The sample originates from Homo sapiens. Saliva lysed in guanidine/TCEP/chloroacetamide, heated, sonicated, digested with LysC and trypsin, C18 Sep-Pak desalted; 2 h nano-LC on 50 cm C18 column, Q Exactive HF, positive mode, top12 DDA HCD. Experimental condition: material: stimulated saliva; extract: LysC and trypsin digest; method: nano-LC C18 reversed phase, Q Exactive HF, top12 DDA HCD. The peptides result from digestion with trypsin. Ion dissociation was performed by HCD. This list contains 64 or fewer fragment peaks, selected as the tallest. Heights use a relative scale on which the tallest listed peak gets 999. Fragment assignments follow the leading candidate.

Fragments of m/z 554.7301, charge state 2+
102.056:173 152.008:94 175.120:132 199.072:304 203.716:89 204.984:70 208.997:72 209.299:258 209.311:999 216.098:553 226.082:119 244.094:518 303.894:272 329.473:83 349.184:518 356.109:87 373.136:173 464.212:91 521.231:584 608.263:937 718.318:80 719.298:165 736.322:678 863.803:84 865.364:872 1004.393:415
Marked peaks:
102.056 → immonium E
175.120 → y1
216.098 → a2
226.082 → b2-H2O
244.094 → b2
349.184 → y3
356.109 → b3-NH3
373.136 → b3
464.212 → y4
521.231 → y5
608.263 → y6
718.318 → y7-H2O
719.298 → y7-NH3
736.322 → y7
865.364 → y8
Ranked matches:
1) NEEQSGDSSR [almost certain, 99%]
Formula: C40H65N15O22
Theoretical neutral mass: 1107.4429 Da
Explained intensity: 67%
Cleavages seen: 7 of 9
Protein match: Filaggrin (FLG, P20930)
Protein positions: 3167-3176
Species: Homo sapiens
Measured neutral mass: 1107.446 Da